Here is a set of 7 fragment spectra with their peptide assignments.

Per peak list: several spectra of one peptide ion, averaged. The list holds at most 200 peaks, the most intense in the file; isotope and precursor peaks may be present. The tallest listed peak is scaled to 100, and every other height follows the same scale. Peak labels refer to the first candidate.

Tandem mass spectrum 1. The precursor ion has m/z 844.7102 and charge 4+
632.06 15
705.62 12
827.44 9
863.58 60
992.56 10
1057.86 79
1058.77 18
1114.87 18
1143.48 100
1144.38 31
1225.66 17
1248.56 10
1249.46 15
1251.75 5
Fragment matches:
| m/z | ion |
|---|---|
| 863.58 | y4 |
| 1057.86 | y16(2+) |
| 1114.87 | y17(2+) +N |
| 1143.48 | y18(2+) +G |
| 1249.46 | y20(2+) +NV |
| 992.56 | b6 |
| 632.06 | b9(2+) +VGN |
| 1248.56 | b21-18(2+) or b21-17(2+) |
Peptide: (+304.21)-LAC(+57.02)QTNVGNPDSTGLVVIQQLPEWK(+304.21)
Conf.: 0.90

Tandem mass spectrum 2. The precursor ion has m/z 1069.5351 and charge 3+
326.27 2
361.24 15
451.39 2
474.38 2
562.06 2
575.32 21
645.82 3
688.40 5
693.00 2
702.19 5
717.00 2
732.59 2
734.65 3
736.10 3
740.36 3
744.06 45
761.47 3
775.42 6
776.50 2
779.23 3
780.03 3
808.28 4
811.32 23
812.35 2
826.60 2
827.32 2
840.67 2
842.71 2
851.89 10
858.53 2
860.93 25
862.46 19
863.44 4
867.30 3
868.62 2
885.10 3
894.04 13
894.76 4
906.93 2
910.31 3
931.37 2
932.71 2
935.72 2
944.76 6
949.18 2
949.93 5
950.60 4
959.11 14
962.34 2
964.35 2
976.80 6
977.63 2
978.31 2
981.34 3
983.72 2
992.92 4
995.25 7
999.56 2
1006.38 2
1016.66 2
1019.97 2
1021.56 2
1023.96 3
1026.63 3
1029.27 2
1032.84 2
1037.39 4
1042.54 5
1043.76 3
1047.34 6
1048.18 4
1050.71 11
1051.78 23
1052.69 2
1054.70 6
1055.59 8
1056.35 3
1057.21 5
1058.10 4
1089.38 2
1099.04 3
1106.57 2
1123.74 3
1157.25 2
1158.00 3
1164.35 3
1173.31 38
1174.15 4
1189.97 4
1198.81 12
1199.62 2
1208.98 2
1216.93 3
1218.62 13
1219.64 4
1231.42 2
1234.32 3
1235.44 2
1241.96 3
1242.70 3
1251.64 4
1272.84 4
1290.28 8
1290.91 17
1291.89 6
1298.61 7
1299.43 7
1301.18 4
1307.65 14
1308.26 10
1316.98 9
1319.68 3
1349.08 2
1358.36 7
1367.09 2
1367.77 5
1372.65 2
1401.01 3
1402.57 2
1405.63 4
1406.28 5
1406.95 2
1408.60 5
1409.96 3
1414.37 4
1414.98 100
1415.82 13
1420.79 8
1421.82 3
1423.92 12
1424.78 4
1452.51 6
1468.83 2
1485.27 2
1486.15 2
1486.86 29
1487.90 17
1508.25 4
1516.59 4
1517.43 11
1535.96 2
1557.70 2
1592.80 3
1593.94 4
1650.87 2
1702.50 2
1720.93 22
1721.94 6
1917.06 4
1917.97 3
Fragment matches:
| m/z | ion |
|---|---|
| 361.24 | y3 +GER |
| 474.38 | y4 +I |
| 575.32 | y5 +T |
| 688.40 | y6 +L |
| 775.42 | y7 +S |
| 862.46 | y8 +S |
| 1486.86 | y14 |
| 744.06 | y14(2+) |
| 894.04 | y18(2+) |
| 1198.81 | y23(2+) |
| 1234.32 | y24(2+) +A |
| 740.36 | b4 |
| 811.32 | b5 +A |
| 1055.59 | b7 +PF |
| 1218.62 | b8 +Y |
| 1319.68 | b9 +T |
| 1420.79 | b10 +T |
| 1592.80 | b12 +N(+0.98)G |
| 1720.93 | b14 +GA |
| 860.93 | b14(2+) |
| 1917.06 | b16 +PV |
| 959.11 | b16(2+) |
| 1173.31 | b20(2+) |
| 1316.98 | b23(2+) +SSL |
| 1423.92 | b25(2+) +TI |
| 851.89 | b14-18(2+) |
| 1050.71 | b18-18(2+) |
| 1307.65 | b23-18(2+) |
| 1414.98 | b25-18(2+) |
| 1290.91 | y25(2+) or y12 |
| 776.50 | y7 isotope |
| 812.35 | b5 isotope |
| 863.44 | y8 isotope |
| 1219.64 | b8 isotope |
| 1421.82 | b10 isotope |
| 1487.90 | y14 isotope |
| 1593.94 | b12 isotope |
| 1721.94 | b14 isotope |
| 1917.97 | b16 isotope |
Peptide: (+304.21)-SAYNAPFYTTN(+0.98)GGAPVSNNISSLTIGER
Conf.: 0.99

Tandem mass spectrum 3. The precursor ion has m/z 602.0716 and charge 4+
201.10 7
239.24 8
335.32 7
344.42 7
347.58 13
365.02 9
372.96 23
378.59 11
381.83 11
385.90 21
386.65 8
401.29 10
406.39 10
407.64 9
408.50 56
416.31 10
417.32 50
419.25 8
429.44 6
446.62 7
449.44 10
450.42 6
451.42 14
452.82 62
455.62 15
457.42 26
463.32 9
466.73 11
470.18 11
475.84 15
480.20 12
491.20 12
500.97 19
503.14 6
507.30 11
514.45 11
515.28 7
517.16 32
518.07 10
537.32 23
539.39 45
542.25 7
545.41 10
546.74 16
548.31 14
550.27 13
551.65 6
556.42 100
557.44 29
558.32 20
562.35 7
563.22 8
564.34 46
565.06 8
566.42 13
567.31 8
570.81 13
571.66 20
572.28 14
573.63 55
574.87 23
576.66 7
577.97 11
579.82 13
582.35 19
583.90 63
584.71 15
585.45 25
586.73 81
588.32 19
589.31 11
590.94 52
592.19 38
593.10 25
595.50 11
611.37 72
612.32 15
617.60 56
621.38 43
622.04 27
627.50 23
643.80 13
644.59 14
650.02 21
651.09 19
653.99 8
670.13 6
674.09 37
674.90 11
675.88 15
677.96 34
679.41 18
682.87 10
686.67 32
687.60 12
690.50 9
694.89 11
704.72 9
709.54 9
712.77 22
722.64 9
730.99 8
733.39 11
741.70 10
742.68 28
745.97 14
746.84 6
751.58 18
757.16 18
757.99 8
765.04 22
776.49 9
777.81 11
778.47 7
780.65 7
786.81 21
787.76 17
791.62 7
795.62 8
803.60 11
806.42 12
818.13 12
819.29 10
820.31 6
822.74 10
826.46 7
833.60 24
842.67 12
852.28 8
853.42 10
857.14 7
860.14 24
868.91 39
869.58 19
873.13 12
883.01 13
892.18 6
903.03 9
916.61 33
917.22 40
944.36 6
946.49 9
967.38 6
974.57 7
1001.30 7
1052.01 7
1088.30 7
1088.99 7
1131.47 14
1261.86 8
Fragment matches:
| m/z | ion |
|---|---|
| 457.42 | y4 |
| 556.42 | y5 +V |
| 335.32 | y6(2+) +I |
| 686.67 | y12(2+) |
| 751.58 | y13(2+) +E |
| 822.74 | y15(2+) +AA |
| 562.35 | b3 +(+304.21)-AGE |
| 833.60 | b6 +LSA |
| 1261.86 | b10 |
| 868.91 | b14(2+) |
| 857.14 | y16-18(2+) |
| 916.61 | b15-18(2+) |
| 557.44 | y5 isotope |
Peptide: (+304.21)-AGELSAAEIDNLM(+15.99)TIVANPR
Conf.: 0.90

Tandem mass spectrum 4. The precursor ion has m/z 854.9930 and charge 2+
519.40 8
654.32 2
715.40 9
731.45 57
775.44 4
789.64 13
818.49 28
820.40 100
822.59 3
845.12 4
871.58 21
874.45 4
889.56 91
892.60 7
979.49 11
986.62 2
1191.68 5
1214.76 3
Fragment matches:
| m/z | ion |
|---|---|
| 820.40 | y8 |
| 519.40 | b2 +(+304.21)-TL |
| 731.45 | b4 +LV |
| 818.49 | b5 +S |
| 889.56 | b6 +A |
| 986.62 | b7 +P |
| 874.45 | y9-17 |
| 871.58 | b6-18 |
Peptide: (+304.21)-TLLVSAPGLGQYVS
Conf.: 0.90

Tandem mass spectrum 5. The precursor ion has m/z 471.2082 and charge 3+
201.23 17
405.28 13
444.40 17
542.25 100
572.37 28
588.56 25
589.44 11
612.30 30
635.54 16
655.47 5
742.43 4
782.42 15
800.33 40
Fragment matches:
| m/z | ion |
|---|---|
| 542.25 | y5 |
| 800.33 | y7 +EE |
| 612.30 | b2 +(+304.21)-FC(+57.02) |
Peptide: (+304.21)-FC(+57.02)EEEDAAH
Conf.: 0.90

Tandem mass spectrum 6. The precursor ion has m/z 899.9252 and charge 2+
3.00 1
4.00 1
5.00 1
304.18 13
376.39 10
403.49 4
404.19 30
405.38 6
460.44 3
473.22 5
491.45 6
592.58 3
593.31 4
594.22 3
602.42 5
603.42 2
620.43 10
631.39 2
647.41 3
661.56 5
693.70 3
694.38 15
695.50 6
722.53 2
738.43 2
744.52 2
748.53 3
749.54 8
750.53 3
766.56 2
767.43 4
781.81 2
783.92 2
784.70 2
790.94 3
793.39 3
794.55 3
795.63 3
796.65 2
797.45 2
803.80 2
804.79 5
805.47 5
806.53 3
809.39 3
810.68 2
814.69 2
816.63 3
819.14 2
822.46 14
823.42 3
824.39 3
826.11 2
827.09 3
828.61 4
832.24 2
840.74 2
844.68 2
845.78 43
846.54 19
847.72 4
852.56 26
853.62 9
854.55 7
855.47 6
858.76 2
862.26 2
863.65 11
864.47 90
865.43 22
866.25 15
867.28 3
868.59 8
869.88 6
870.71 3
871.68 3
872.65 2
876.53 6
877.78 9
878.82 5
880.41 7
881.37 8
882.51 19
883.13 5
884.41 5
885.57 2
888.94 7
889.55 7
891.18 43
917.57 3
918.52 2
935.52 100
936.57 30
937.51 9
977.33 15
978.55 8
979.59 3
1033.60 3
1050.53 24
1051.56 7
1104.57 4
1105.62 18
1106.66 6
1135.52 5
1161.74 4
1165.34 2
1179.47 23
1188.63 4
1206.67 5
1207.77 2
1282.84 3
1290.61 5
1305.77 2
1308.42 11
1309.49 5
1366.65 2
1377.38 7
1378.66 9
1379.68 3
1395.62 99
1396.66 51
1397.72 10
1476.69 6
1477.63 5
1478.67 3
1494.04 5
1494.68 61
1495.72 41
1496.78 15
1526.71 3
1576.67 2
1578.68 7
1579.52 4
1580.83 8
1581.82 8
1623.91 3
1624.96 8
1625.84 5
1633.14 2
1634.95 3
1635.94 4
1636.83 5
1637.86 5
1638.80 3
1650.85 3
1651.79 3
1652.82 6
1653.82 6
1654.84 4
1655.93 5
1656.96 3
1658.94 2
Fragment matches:
| m/z | ion |
|---|---|
| 304.18 | y2 +ER |
| 593.31 | y4 +C(+57.02)E |
| 694.38 | y5 +T |
| 822.46 | y6 +Q |
| 935.52 | y7 +I |
| 1050.53 | y8 +D |
| 1179.47 | y9 +E |
| 1308.42 | y10 +E |
| 1395.62 | y11 +S |
| 404.19 | b1 +(+304.21)-V |
| 491.45 | b2 +S |
| 620.43 | b3 +E |
| 749.54 | b4 +E |
| 864.47 | b5 +D |
| 977.33 | b6 +I |
| 1105.62 | b7 +Q |
| 1206.67 | b8 +T |
| 1366.65 | b9 +C(+57.02) |
| 1624.96 | b11 +EE |
| 1290.61 | y10-18 |
| 1378.66 | y11-17 |
| 473.22 | b2-18 |
| 602.42 | b3-18 |
| 1188.63 | b8-18 |
| 376.39 | a1 |
| 891.18 | precursor-18(2+) |
| 405.38 | b1 isotope |
| 603.42 | b3-18 isotope |
| 695.50 | y5 isotope |
| 750.53 | b4 isotope |
| 823.42 | y6 isotope |
| 865.43 | b5 isotope |
| 936.57 | y7 isotope |
| 1051.56 | y8 isotope |
| 1106.66 | b7 isotope |
| 1207.77 | b8 isotope |
| 1309.49 | y10 isotope |
| 1379.68 | y11-17 isotope |
| 1396.66 | y11 isotope |
| 1625.84 | b11 isotope |
Peptide: (+304.21)-VSEEDIQTC(+57.02)EER
Conf.: 0.99

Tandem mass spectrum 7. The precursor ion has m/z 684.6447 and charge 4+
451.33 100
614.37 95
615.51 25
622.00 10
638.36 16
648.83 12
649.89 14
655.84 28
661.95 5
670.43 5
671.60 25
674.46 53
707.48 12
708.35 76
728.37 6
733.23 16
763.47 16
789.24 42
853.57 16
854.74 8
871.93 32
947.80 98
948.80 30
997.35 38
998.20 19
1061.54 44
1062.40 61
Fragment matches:
| m/z | ion |
|---|---|
| 451.33 | y1 +K(+304.21) |
| 614.37 | y2 +Y |
| 655.84 | y11(3+) |
| 707.48 | y13(3+) +GP |
| 674.46 | b4 |
| 997.35 | b13(2+) |
| 1061.54 | b14(2+) +E |
| 947.80 | b12(2+) or y10(2+) |
| 615.51 | y2 isotope |
Peptide: (+304.21)-IQAGPADK(+304.21)PMIYVEYK(+304.21)
Conf.: 0.90

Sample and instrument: The specimen is from Arabidopsis thaliana. Note that fragmentation was by CID. Fragment tolerance: 0.5 m/z.